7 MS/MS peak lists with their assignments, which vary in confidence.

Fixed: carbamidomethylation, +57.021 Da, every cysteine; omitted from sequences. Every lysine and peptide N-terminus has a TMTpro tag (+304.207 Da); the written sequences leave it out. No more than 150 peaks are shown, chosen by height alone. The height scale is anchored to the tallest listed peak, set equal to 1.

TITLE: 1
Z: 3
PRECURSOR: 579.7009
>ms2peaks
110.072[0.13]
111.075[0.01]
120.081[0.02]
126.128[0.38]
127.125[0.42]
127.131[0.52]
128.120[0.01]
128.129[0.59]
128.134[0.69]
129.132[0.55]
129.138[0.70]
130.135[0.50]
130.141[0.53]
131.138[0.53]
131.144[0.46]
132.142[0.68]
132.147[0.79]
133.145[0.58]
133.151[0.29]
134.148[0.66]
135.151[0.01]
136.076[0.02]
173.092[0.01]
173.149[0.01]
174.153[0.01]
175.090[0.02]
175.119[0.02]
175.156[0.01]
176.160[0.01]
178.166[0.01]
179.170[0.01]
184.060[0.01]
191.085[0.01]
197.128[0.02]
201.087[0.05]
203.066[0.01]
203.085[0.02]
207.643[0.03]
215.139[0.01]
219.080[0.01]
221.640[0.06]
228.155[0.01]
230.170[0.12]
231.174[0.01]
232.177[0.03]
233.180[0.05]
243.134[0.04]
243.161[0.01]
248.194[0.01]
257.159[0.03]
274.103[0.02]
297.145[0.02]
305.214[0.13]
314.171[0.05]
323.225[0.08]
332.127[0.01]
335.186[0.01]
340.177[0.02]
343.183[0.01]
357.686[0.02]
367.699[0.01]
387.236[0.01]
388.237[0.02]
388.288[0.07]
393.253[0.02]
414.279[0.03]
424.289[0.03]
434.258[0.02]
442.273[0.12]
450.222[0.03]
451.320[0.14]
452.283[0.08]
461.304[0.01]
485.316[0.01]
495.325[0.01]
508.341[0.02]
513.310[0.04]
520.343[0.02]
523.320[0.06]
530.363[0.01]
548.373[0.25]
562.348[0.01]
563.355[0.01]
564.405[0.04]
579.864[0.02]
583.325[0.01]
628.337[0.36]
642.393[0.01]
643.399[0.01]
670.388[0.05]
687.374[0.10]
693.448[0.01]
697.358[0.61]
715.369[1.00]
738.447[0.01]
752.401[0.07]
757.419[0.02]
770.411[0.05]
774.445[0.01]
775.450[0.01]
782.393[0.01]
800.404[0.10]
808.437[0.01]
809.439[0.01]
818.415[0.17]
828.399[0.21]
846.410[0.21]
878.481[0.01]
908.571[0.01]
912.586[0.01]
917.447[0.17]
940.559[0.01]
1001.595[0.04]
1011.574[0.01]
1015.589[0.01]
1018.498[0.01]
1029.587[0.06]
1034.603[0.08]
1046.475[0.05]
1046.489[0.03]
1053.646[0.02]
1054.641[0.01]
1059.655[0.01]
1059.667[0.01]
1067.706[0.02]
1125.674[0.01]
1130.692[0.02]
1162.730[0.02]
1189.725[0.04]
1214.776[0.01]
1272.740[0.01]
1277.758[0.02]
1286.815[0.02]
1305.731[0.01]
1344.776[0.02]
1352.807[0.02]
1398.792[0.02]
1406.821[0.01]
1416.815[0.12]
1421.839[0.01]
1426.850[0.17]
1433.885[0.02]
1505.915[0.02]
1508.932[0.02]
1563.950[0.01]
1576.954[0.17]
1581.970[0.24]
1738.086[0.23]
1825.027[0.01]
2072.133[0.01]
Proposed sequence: FAFSKPK, 90%
PTMs: only the fixed ones
Elemental formula: C65[13C]21H136N12[15N]6O18
Calculated mass: 1736.0807 Da
Labelled peaks: y_1 = 451.320, y_2 = 548.373, y_4 = 1067.706, y_5 = 1214.776, b_1 = 452.283, b_2 = 523.320, b_3 = 670.388, b_4 = 757.419, b_5 = 1189.725, y_2-H2O = 530.363, a_1 = 424.289, a_2 = 495.325, a_3 = 642.393, Imm-F = 120.081, whole tag = 305.214, reporter ion = 126.128, reporter ion = 127.125, reporter ion = 127.131, reporter ion = 128.129, reporter ion = 128.134, reporter ion = 129.132, reporter ion = 129.138, reporter ion = 130.135, reporter ion = 130.141, reporter ion = 131.138, reporter ion = 131.144, reporter ion = 132.142, reporter ion = 132.147, reporter ion = 133.145, reporter ion = 133.151, reporter ion = 134.148, reporter ion = 135.151

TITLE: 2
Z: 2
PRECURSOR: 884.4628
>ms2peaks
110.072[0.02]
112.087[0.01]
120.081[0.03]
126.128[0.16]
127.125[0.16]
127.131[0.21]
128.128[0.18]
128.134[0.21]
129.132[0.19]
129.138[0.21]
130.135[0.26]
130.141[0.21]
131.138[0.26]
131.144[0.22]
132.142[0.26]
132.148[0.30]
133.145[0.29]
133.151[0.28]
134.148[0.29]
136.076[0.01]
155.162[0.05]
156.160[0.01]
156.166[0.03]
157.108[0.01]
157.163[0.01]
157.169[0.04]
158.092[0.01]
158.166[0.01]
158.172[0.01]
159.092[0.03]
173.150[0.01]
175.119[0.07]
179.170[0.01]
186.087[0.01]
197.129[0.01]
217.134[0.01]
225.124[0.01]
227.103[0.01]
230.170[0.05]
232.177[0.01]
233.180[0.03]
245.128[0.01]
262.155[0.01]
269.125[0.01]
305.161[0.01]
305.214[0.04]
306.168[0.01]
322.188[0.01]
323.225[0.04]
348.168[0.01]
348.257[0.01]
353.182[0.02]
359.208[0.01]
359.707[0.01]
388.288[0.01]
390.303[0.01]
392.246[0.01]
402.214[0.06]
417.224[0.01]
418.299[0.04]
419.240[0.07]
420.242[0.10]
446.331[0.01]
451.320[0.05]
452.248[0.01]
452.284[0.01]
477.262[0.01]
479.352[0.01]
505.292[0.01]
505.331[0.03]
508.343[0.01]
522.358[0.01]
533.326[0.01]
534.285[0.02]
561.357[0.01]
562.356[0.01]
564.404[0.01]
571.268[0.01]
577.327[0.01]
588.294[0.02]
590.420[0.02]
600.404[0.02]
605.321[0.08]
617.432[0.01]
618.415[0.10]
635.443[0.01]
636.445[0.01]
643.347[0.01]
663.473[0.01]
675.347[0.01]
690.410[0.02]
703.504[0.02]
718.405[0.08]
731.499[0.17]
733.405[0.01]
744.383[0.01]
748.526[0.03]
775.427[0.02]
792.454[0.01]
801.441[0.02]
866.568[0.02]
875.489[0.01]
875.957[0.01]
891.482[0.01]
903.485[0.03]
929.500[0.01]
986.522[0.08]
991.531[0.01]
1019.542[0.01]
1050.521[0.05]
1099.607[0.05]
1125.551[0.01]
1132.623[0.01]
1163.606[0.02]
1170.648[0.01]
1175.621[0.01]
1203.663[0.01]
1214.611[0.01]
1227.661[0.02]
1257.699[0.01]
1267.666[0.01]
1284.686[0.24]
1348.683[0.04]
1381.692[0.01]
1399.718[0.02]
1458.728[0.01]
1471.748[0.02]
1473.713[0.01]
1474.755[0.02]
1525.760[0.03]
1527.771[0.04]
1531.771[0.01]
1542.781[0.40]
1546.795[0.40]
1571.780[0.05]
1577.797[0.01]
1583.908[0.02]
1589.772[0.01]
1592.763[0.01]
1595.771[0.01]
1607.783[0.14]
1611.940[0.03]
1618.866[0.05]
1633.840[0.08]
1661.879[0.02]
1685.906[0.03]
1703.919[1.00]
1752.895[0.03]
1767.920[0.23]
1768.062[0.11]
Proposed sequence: DGGAIGQM(+15.99)LWPFR, 99%
PTMs: oxidation on M8
Elemental formula: C74[13C]7H123N19[15N]2O21S
Calculated mass: 1766.9099 Da
Labelled peaks: y_1 = 175.119, y_2 = 322.188, y_3 = 419.240, y_12 = 1348.683, b_1 = 420.242, b_2 = 477.262, b_3 = 534.285, b_4 = 605.321, b_5 = 718.405, b_6 = 775.427, b_7 = 903.485, b_8 = 1050.521, b_9 = 1163.606, y_1-H2O = 157.108, y_1-NH3 = 158.092, y_2-NH3 = 305.161, y_3-NH3 = 402.214, y_4-NH3 = 588.294, y_6-CH4SO = 801.441, y_7-CH4SO = 929.500, y_8-CH4SO = 986.522, y_9-CH4SO = 1099.607, y_10-CH4SO = 1170.648, y_11-CH4SO = 1227.661, y_12-CH4SO = 1284.686, a_1 = 392.246, a_4 = 577.327, a_5 = 690.410, a_7 = 875.489, parent-NH3^2 = 875.957, parent = 1767.920, Imm-R-NH3 = 112.087, Imm-F = 120.081, Imm-W = 159.092, whole tag = 305.214, reporter ion = 126.128, reporter ion = 127.125, reporter ion = 127.131, reporter ion = 128.128, reporter ion = 128.134, reporter ion = 129.132, reporter ion = 129.138, reporter ion = 130.135, reporter ion = 130.141, reporter ion = 131.138, reporter ion = 131.144, reporter ion = 132.142, reporter ion = 132.148, reporter ion = 133.145, reporter ion = 133.151, reporter ion = 134.148

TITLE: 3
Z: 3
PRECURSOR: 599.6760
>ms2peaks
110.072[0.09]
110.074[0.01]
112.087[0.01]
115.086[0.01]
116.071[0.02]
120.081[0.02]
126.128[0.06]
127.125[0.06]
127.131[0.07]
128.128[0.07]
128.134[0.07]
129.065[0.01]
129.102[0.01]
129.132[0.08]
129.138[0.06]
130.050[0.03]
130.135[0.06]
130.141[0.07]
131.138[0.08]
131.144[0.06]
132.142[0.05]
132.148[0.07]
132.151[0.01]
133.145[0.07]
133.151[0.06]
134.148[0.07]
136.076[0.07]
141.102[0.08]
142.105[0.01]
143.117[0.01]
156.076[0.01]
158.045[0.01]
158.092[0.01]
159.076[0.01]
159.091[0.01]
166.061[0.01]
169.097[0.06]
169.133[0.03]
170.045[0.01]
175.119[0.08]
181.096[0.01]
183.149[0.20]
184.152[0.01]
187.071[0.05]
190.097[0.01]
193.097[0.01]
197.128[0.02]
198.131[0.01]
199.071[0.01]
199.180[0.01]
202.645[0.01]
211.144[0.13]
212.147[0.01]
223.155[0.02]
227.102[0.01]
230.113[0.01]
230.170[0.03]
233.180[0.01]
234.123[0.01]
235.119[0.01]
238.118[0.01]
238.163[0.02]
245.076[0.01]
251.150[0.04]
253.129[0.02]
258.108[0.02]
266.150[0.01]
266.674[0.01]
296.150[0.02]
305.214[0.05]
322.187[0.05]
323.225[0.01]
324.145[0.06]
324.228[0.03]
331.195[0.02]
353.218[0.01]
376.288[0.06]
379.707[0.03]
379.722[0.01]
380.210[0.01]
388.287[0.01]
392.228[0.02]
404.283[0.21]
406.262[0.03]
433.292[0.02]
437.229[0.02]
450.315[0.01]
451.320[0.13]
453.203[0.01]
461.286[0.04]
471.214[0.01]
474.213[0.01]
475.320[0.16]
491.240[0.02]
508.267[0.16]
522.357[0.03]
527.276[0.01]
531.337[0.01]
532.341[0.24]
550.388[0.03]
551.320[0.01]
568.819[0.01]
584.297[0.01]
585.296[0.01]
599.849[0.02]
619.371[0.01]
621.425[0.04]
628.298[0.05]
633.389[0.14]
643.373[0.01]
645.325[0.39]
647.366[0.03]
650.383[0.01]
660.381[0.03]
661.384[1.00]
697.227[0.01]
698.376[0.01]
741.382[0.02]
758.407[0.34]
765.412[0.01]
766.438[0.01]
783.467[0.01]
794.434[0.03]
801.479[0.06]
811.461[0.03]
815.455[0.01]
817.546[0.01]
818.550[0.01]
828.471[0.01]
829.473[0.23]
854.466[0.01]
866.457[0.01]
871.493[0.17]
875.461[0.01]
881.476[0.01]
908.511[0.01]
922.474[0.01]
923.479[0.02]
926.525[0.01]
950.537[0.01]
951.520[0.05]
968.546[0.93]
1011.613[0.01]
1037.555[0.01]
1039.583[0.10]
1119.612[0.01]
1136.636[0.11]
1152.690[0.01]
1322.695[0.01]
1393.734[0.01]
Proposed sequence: VAGEPAPIIHWFR, 99%
PTMs: only the fixed ones
Elemental formula: C80[13C]7H130N20[15N]2O19
Calculated mass: 1796.0058 Da
Labelled peaks: y_1 = 175.119, y_2 = 322.187, y_3 = 508.267, y_4 = 645.325, y_5 = 758.407, y_5^2 = 379.707, y_6 = 871.493, y_7 = 968.546, y_8 = 1039.583, y_9 = 1136.636, y_9^2 = 568.819, y_11 = 1322.695, y_12 = 1393.734, b_1 = 404.283, b_2 = 475.320, b_3 = 532.341, b_4 = 661.384, b_6 = 829.473, b_7 = 926.525, b_9 = 1152.690, y_1-NH3 = 158.092, y_3-NH3 = 491.240, y_4-NH3 = 628.298, y_5-NH3 = 741.382, y_6-NH3 = 854.466, y_7-NH3 = 951.520, y_9-NH3 = 1119.612, b_4-H2O = 643.373, b_6-H2O = 811.461, b_7-H2O = 908.511, a_1 = 376.288, a_4 = 633.389, a_6 = 801.479, AG internal = 129.065, PA-CO internal = 141.102, GE-CO internal = 159.076, PA internal = 169.097, PI-CO internal = 183.149, GE internal = 187.071, PI internal = 211.144, IH-CO internal = 223.155, EP internal = 227.102, IH internal = 251.150, AGE internal = 258.108, PAP internal = 266.150, HW-CO internal = 296.150, HW internal = 324.145, PII internal = 324.228, IHW internal = 437.229, PIIH internal = 461.286, HWF internal = 471.214, IHWF internal = 584.297, PIIHW internal = 647.366, PIIHWF internal = 794.434, Imm-H = 110.072, Imm-R-NH3 = 112.087, Imm-F = 120.081, Imm-W = 159.091, whole tag = 305.214, reporter ion = 126.128, reporter ion = 127.125, reporter ion = 127.131, reporter ion = 128.128, reporter ion = 128.134, reporter ion = 129.132, reporter ion = 129.138, reporter ion = 130.135, reporter ion = 130.141, reporter ion = 131.138, reporter ion = 131.144, reporter ion = 132.142, reporter ion = 132.148, reporter ion = 132.151, reporter ion = 133.145, reporter ion = 133.151, reporter ion = 134.148, PA-CO internal M+1 = 142.105, PI-CO internal M+1 = 184.152, PI internal M+1 = 212.147, y_5^2 M+1 = 380.210

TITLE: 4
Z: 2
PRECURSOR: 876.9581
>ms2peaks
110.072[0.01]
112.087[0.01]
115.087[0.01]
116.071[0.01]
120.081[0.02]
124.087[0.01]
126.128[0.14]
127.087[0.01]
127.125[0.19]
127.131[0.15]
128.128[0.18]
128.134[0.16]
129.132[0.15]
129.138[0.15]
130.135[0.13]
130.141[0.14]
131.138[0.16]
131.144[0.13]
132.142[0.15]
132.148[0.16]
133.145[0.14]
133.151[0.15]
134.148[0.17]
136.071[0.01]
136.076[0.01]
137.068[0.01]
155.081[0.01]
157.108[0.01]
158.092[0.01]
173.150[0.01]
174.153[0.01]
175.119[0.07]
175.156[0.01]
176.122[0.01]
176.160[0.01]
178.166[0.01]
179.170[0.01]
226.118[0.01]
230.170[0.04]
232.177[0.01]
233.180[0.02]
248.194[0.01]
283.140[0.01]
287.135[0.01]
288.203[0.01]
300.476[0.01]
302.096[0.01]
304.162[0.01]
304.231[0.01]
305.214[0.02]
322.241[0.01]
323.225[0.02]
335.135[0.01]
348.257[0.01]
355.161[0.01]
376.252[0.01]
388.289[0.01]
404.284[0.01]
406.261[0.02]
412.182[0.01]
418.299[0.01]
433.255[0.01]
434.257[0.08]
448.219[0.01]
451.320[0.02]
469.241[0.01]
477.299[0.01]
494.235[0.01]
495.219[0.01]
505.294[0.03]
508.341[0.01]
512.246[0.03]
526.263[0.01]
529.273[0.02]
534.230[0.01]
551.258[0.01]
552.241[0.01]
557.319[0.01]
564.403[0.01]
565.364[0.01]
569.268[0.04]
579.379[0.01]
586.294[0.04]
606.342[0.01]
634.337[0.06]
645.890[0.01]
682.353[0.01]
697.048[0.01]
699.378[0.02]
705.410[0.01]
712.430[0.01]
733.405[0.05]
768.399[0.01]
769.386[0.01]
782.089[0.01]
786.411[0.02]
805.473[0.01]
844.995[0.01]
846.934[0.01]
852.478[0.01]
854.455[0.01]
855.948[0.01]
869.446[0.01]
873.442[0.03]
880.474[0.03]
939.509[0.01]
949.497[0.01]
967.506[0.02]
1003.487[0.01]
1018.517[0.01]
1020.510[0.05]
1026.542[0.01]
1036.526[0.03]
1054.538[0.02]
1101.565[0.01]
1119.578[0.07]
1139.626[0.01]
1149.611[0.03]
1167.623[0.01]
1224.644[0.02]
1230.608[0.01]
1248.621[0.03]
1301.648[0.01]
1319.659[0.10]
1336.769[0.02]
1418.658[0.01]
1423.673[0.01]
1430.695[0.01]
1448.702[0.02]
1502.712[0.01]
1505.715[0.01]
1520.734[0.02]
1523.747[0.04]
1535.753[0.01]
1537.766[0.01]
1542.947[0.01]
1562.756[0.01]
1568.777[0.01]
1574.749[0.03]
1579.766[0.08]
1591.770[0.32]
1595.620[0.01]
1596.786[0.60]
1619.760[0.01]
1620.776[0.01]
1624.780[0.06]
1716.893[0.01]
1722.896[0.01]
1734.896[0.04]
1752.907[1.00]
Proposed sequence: EAEVFSSIGPQER, 99%
PTMs: only the fixed ones
Elemental formula: C70[13C]7H122N18[15N]2O26
Calculated mass: 1751.9015 Da
Labelled peaks: y_1 = 175.119, y_2 = 304.162, y_4 = 529.273, y_5 = 586.294, y_6 = 699.378, y_7 = 786.411, y_8 = 873.442, y_9 = 1020.510, y_10 = 1119.578, y_11 = 1248.621, y_12 = 1319.659, b_1 = 434.257, b_2 = 505.294, b_3 = 634.337, b_4 = 733.405, b_5 = 880.474, b_6 = 967.506, b_7 = 1054.538, b_8 = 1167.623, b_9 = 1224.644, y_1-H2O = 157.108, y_1-NH3 = 158.092, y_2-NH3 = 287.135, y_4-NH3 = 512.246, y_5-NH3 = 569.268, y_6-NH3 = 682.353, y_7-H2O = 768.399, y_7-NH3 = 769.386, y_9-NH3 = 1003.487, y_10-H2O = 1101.565, y_11-H2O = 1230.608, y_12-H2O = 1301.648, b_6-H2O = 949.497, b_7-H2O = 1036.526, b_8-H2O = 1149.611, a_1 = 406.261, a_2 = 477.299, a_3 = 606.342, a_4 = 705.410, a_5 = 852.478, a_6 = 939.509, a_7 = 1026.542, a_8 = 1139.626, parent = 1752.907, GPQ internal = 283.140, PQE internal = 355.161, GPQE internal = 412.182, Imm-R-NH3 = 112.087, Imm-F = 120.081, whole tag = 305.214, reporter ion = 126.128, reporter ion = 127.125, reporter ion = 127.131, reporter ion = 128.128, reporter ion = 128.134, reporter ion = 129.132, reporter ion = 129.138, reporter ion = 130.135, reporter ion = 130.141, reporter ion = 131.138, reporter ion = 131.144, reporter ion = 132.142, reporter ion = 132.148, reporter ion = 133.145, reporter ion = 133.151, reporter ion = 134.148, y_1 M+1 = 176.122

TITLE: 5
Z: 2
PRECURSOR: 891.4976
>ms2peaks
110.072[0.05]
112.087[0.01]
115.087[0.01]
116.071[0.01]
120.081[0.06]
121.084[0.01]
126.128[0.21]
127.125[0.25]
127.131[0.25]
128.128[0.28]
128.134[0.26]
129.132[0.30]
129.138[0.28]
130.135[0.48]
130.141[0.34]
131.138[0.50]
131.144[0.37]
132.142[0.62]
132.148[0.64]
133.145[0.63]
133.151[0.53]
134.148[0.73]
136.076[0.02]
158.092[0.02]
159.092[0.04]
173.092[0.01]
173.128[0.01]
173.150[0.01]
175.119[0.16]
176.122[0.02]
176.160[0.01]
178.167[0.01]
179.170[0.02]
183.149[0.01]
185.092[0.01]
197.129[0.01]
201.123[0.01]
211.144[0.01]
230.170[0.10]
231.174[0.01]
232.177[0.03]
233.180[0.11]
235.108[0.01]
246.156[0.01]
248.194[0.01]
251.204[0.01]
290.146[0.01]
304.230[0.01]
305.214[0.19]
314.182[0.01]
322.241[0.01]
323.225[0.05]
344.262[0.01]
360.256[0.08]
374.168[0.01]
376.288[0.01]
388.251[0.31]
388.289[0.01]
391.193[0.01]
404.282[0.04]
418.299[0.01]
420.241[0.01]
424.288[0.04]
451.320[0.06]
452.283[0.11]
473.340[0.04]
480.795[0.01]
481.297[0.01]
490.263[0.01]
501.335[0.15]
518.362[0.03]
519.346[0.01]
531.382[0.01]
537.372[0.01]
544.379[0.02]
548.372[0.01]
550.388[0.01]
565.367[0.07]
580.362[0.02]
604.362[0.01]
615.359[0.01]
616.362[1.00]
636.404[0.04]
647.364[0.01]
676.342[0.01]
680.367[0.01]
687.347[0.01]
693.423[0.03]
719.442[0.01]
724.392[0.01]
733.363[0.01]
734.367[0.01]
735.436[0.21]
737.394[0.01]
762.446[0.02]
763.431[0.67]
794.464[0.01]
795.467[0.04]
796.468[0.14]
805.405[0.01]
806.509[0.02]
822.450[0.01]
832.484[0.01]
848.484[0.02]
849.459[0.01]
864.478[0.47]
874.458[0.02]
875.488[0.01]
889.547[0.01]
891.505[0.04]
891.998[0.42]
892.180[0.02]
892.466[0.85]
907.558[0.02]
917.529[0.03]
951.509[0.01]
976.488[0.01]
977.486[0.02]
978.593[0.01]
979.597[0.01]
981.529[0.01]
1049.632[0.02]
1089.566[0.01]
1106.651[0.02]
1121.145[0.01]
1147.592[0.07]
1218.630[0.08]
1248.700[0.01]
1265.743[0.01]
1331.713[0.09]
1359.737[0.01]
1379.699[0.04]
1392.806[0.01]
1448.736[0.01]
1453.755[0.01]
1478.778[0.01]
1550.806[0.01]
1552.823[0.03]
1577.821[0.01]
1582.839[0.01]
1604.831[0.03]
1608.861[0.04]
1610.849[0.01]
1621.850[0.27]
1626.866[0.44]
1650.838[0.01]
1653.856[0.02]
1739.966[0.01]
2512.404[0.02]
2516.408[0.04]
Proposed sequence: FLAGLTAAGWVTDR, 90%
PTMs: only the fixed ones
Elemental formula: C76[13C]7H129N19[15N]2O22
Calculated mass: 1780.9797 Da
Labelled peaks: y_1 = 175.119, y_2 = 290.146, y_3 = 391.193, y_4 = 490.263, y_5 = 676.342, y_6 = 733.363, y_9 = 976.488, y_10 = 1089.566, b_1 = 452.283, b_2 = 565.367, b_3 = 636.404, b_4 = 693.423, b_5 = 806.509, b_6 = 907.558, b_7 = 978.593, b_8 = 1049.632, b_9 = 1106.651, y_1-NH3 = 158.092, y_3-NH3 = 374.168, b_6-H2O = 889.547, a_1 = 424.288, a_2 = 537.372, Imm-R-NH3 = 112.087, Imm-F = 120.081, Imm-W = 159.092, whole tag = 305.214, reporter ion = 126.128, reporter ion = 127.125, reporter ion = 127.131, reporter ion = 128.128, reporter ion = 128.134, reporter ion = 129.132, reporter ion = 129.138, reporter ion = 130.135, reporter ion = 130.141, reporter ion = 131.138, reporter ion = 131.144, reporter ion = 132.142, reporter ion = 132.148, reporter ion = 133.145, reporter ion = 133.151, reporter ion = 134.148, Imm-F M+1 = 121.084, y_1 M+1 = 176.122

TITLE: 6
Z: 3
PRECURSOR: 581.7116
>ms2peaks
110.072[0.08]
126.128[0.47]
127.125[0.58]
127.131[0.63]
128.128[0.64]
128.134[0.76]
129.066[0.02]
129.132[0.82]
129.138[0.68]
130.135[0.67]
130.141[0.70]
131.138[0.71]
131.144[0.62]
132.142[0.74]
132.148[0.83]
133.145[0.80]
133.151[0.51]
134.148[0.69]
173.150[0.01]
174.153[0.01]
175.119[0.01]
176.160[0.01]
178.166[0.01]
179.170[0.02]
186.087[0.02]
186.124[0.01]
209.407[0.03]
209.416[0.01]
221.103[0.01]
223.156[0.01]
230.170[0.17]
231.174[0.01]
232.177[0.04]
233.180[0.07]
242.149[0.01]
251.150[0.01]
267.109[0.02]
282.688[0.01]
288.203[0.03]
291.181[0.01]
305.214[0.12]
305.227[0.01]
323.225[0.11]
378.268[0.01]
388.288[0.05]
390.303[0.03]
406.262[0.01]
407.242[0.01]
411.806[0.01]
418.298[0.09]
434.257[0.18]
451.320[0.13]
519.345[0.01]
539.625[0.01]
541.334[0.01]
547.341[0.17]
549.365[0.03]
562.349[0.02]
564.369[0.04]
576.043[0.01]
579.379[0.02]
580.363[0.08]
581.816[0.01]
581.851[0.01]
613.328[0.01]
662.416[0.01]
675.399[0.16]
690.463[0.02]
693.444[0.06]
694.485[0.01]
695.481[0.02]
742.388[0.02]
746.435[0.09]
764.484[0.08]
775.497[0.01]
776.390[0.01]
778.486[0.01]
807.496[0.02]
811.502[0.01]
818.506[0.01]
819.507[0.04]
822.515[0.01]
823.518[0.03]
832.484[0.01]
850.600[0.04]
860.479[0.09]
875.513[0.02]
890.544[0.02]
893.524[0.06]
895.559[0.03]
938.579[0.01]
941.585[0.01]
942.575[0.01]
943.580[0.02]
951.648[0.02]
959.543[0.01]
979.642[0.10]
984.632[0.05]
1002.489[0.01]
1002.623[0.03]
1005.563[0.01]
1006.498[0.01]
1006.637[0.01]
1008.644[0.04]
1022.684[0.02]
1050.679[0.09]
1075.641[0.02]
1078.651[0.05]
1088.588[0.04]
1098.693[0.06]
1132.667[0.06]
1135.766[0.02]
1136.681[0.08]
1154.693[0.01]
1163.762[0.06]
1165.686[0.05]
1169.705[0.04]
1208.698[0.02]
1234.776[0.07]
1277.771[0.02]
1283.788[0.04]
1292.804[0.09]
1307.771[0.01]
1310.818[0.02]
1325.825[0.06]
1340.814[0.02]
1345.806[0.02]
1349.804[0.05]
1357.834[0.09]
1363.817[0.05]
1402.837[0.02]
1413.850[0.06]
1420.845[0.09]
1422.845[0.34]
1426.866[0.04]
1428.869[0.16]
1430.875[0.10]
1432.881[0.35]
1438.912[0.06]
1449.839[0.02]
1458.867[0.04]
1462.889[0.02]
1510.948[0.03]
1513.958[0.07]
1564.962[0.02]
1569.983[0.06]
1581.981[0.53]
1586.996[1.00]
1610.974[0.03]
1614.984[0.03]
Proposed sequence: LKEALEK, 50% or LKEAIEK, 30% or IKEAIEK, 5% or IKEALEK, 5%
These differ only by I and L, which have the same mass.
Labelled peaks (best match): y_1 = 451.320, y_3 = 693.444, y_4 = 764.484, y_5 = 893.524, y_6 = 1325.825, b_1 = 418.298, b_2 = 850.600, b_3 = 979.642, b_4 = 1050.679, b_5 = 1163.762, b_6 = 1292.804, y_2-H2O = 562.349, y_5-H2O = 875.513, a_1 = 390.303, a_3 = 951.648, a_4 = 1022.684, a_5 = 1135.766, whole tag = 305.214, reporter ion = 126.128, reporter ion = 127.125, reporter ion = 127.131, reporter ion = 128.128, reporter ion = 128.134, reporter ion = 129.132, reporter ion = 129.138, reporter ion = 130.135, reporter ion = 130.141, reporter ion = 131.138, reporter ion = 131.144, reporter ion = 132.142, reporter ion = 132.148, reporter ion = 133.145, reporter ion = 133.151, reporter ion = 134.148

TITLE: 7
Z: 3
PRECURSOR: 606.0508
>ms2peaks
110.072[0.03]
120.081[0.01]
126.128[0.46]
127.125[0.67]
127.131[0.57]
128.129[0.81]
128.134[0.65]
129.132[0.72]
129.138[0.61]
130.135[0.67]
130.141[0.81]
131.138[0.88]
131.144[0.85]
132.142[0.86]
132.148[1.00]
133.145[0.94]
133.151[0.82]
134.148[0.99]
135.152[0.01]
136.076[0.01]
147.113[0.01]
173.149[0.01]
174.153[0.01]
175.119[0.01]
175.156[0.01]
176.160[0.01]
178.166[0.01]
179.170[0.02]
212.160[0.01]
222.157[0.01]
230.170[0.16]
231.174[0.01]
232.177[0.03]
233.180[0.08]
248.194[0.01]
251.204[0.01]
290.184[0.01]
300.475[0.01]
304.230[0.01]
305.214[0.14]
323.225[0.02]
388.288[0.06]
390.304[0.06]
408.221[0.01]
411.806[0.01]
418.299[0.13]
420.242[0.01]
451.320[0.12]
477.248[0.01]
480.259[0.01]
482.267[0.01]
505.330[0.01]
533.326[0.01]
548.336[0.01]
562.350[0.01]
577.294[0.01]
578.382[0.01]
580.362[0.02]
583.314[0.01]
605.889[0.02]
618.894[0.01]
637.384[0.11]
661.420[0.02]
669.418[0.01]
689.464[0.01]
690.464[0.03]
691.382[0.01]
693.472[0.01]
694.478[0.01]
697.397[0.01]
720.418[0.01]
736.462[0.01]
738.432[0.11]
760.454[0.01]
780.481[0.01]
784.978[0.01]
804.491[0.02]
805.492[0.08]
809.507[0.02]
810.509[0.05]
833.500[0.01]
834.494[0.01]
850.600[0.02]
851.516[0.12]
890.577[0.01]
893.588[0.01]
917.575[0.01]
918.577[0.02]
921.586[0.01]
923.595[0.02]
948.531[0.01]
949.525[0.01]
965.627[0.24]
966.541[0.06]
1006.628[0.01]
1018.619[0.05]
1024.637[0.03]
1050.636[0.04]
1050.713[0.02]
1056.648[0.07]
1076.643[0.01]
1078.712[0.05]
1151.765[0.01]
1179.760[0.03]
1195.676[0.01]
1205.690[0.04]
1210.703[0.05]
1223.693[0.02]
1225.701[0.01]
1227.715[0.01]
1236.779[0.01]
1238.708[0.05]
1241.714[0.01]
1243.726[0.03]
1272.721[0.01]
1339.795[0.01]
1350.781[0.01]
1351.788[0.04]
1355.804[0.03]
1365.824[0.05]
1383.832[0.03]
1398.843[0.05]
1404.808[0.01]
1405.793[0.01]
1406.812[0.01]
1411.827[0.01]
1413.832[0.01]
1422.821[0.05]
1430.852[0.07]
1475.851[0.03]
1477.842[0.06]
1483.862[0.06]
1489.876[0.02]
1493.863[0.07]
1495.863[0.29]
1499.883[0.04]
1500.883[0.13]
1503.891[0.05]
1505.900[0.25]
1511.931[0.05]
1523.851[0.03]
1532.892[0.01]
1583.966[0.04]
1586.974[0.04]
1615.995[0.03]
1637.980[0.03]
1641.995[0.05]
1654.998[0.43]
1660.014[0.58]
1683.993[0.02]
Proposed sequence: IKDLTGEK, 99%
PTMs: only the fixed ones
Elemental formula: C63[13C]21H145N13[15N]6O23
Calculated mass: 1815.1287 Da
Labelled peaks: y_1 = 451.320, y_2 = 580.362, y_3 = 637.384, y_4 = 738.432, y_5 = 851.516, y_6 = 966.541, y_7 = 1398.843, b_1 = 418.299, b_2 = 850.600, b_3 = 965.627, b_4 = 1078.712, b_5 = 1179.760, b_6 = 1236.779, b_6^2 = 618.894, b_7 = 1365.824, y_2-H2O = 562.350, y_4-H2O = 720.418, y_5-H2O = 833.500, y_5-NH3 = 834.494, y_6-H2O = 948.531, y_6-NH3 = 949.525, a_1 = 390.304, a_4 = 1050.713, a_5 = 1151.765, KDL internal = 661.420, whole tag = 305.214, reporter ion = 126.128, reporter ion = 127.125, reporter ion = 127.131, reporter ion = 128.129, reporter ion = 128.134, reporter ion = 129.132, reporter ion = 129.138, reporter ion = 130.135, reporter ion = 130.141, reporter ion = 131.138, reporter ion = 131.144, reporter ion = 132.142, reporter ion = 132.148, reporter ion = 133.145, reporter ion = 133.151, reporter ion = 134.148, reporter ion = 135.152

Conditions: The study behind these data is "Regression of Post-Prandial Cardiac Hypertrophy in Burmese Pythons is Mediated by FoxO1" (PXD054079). Organism of origin: Python bivittatus. Proteins were cut into peptides with trypsin. Mass spectrometer used: Q Exactive HF-X. Processing: isotope clusters collapsed and converted to charge 1; other peaks left as measured.